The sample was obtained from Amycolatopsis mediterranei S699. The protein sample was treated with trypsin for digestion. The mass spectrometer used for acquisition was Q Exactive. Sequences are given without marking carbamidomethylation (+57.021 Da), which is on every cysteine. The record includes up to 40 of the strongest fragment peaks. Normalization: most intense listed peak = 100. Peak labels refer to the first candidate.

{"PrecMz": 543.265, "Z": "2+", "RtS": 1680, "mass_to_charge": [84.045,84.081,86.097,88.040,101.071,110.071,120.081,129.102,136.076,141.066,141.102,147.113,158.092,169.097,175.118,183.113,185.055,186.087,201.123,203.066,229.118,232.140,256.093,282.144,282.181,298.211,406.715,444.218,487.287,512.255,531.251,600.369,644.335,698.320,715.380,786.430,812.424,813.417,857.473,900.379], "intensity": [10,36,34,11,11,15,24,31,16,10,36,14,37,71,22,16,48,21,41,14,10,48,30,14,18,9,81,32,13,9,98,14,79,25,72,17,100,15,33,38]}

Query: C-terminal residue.
Arginine, R.

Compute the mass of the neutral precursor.
Computed: 1084.515 Da. Method: (m/z − 1.00728) × 2.

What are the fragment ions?
Imm-L/I (86.097), a1+ (88.040), int AP-CO (141.102), y1-NH3+ (158.092), int AP (169.097), y1+ (175.118), int IS-H2O (183.113), b2-H2O+ (185.055), int IS (201.123), b2+ (203.066), y2+ (232.140), b3-H2O+ (256.093), int PAI (282.181), y8++ (406.715), y4+ (444.218), y5+ (531.251), y6+ (644.335), y8+ (812.424)

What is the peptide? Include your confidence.
DSAPAISPDGR
Estimated confidence: 99%